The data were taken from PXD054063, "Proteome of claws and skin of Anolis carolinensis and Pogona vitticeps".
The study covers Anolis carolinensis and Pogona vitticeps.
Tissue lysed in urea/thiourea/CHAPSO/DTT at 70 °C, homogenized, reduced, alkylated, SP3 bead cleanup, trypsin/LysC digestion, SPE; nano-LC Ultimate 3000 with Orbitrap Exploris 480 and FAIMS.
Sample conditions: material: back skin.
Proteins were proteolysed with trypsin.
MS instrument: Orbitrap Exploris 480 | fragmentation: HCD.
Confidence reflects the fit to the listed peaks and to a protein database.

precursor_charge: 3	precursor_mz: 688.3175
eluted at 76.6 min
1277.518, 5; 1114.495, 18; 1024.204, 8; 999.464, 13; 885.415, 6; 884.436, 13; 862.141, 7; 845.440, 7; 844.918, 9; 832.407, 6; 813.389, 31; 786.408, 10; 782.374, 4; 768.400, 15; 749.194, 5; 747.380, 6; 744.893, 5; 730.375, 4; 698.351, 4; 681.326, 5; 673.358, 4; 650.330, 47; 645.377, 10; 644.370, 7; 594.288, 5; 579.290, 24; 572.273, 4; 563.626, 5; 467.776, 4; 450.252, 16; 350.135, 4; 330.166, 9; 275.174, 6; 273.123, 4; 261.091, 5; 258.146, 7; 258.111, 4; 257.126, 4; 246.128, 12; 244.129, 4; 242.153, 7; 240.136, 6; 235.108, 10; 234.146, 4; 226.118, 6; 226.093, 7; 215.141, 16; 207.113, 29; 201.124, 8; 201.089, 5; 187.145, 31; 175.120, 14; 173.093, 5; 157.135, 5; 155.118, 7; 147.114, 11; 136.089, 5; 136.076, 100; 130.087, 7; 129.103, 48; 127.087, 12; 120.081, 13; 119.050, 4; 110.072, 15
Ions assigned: 175.120 = y1, 450.252 = y3, 579.290 = y4, 650.330 = y5, 813.389 = y6, 884.436 = y7, 999.464 = y8, 1114.495 = y9, 215.141 = b2, 330.166 = b3, 786.408 = b8, 698.351 = b7-NH3, 768.400 = b8-H2O, 187.145 = a2, 173.093 = int AE-CO, 201.089 = int AE, 201.124 = int LS, 207.113 = int AY-CO, 235.108 = int AY, 240.136 = int LSG-H2O, 257.126 = int GQA, 258.146 = int LSG, 273.123 = int SGQ, 350.135 = int AYD, 120.081 = Imm-F, 136.076 = Imm-Y
Ranking:
1) TIDLSGQAYDDAYAEFQR (0.99)
Molecular formula: C90H131N23O33
Precursor mass error: +1.3 ppm
Bond coverage: 11 of 17
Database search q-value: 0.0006
Precursor neutral mass: 2061.931 Da